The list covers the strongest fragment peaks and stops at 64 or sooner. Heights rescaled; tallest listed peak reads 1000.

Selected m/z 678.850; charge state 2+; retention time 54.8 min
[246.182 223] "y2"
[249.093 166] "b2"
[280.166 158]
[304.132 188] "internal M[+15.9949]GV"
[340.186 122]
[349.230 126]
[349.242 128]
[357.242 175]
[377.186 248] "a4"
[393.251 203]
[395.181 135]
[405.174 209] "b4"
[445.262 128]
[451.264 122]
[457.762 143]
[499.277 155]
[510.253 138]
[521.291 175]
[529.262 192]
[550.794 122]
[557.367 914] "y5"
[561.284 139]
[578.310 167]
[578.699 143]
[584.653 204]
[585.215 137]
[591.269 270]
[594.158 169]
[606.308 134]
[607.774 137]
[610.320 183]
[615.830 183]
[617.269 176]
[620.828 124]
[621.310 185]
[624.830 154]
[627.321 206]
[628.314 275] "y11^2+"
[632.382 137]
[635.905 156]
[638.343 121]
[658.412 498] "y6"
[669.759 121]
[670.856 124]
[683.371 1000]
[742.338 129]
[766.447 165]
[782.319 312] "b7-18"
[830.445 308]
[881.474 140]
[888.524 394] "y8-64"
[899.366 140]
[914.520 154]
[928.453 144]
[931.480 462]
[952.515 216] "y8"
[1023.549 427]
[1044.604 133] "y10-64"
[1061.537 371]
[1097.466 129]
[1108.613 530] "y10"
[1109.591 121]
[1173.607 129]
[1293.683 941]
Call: TM[+15.9949]GVM[+15.9949]FTPLTVK (very strong)
Molecular formula: C60H101N13O18S2
Theoretical neutral mass: 1355.6829 Da
Share of listed intensity explained: 29%
Taxon: Bos taurus
Observed mass: 1355.685 Da
Order not fixed by the main ion series: G3-V4, M5-F6, P8-T10, V11-K12

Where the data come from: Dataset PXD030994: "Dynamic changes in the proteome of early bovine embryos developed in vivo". The sample derives from Bos taurus. Sample details: strain: Holstein (donor dams); material: pooled embryos; setting: developed in vivo; time: blastocyst. Proteins were subjected to digestion with trypsin. Acquisition instrument: timsTOF Pro.